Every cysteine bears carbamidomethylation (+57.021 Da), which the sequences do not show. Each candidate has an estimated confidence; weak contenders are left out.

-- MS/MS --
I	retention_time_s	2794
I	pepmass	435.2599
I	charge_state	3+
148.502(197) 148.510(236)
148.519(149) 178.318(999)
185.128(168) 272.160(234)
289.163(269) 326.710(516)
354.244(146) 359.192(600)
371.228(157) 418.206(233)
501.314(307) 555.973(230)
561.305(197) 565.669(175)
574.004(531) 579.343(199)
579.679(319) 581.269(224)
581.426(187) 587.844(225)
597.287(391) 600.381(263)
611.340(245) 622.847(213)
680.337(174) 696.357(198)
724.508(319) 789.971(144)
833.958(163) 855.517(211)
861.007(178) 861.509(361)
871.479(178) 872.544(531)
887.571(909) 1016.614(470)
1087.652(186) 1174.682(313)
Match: LGLKPVVYEASK (confidence 85%); or IGLKPVVYEASK (confidence 10%)
The sequence fits with Ile and with Leu.
Modifications: none; Theoretical neutral mass: 1302.7547 Da; Mass error: +2.4 ppm; Bonds covered: 6 of 11; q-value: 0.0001
Ions assigned, taking the likeliest candidate: z3 = 289.16 | b7^2+ = 354.24 | z4 = 418.21 | z5 = 581.27 | c11^2+ = 587.84 | y5 = 597.29 | z6 = 680.34 | y6 = 696.36 | c7 = 724.51 | c8 = 887.57 | c9 = 1016.61 | c10 = 1087.65 | c11 = 1174.68

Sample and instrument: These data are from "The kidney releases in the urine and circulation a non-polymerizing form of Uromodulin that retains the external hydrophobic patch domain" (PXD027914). Protein digestion was performed with trypsin. Fragmentation = EThcD.